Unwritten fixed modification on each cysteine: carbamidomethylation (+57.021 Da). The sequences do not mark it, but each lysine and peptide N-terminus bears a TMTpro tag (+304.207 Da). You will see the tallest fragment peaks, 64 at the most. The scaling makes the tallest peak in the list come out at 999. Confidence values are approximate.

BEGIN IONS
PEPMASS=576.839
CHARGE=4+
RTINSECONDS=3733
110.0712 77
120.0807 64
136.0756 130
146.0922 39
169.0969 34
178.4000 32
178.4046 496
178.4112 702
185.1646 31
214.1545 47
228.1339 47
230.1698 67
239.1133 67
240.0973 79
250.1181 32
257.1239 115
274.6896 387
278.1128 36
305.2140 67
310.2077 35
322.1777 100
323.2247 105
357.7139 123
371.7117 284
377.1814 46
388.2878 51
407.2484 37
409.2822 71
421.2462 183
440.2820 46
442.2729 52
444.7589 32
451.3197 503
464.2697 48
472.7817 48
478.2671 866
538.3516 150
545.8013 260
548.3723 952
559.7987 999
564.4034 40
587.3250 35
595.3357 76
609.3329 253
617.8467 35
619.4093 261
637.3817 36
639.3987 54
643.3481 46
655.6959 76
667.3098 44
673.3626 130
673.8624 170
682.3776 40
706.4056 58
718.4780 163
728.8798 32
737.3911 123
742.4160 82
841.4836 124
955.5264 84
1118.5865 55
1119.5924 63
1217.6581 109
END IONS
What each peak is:
y1	451.3197
y2	548.3723
y2^2+	274.6896
y3	619.4093
y3^2+	310.2077
y4	718.4780
b1	442.2729
b3	643.3481
b3^2+	322.1777
b4	742.4160
b4^2+	371.7117
b5	841.4836
b5^2+	421.2462
b6	955.5264
b6^2+	478.2671
b7	1118.5865
b7^2+	559.7987
b8	1217.6581
b8^2+	609.3329
b9^2+	673.3626
b10^2+	737.3911
b10-NH3^2+	728.8798
int(AP)	169.0969
int(VQ)	228.1339
int(NY-CO)	250.1181
int(QQ)	257.1239
int(NY)	278.1128
int(VNY)	377.1814
imm(H)	110.0712
imm(Y)	136.0756
whole tag	305.2140
b9^2+ isotope	673.8624
b7 isotope	1119.5924
Matches:
  HSNVVNYVQQIVAPK [0.99]
Modified residues: only the fixed ones
Elemental formula: C92[13C]14H172N24[15N]4O28
Calculated monoisotopic mass: 2303.3247 Da
Explained intensity: 68%
Bonds covered: 13 of 14
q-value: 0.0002
From protein: Aminopeptidase B (RNPEP, Q9H4A4)
Protein positions: 634-648
Protein's organism: Homo sapiens
Residues whose order the peaks leave open: S2-N3

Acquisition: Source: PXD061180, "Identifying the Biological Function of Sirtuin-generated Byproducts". The specimen is from Homo sapiens. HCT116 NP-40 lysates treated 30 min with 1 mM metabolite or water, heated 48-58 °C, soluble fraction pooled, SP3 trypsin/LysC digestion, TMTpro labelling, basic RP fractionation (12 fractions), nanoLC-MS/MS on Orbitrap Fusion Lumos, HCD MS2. Sample conditions: strain: HCT116; material: cell lysate; extract: soluble fraction after 48-58 °C heat gradient; multiplexed treatments: water control, O-acetyl-ADP-ribose, ADP-ribose, nicotinamide, NAD, AMP (1 mM each). The protease here was trypsin. Which instrument and fragmentation? Orbitrap Fusion Lumos and HCD.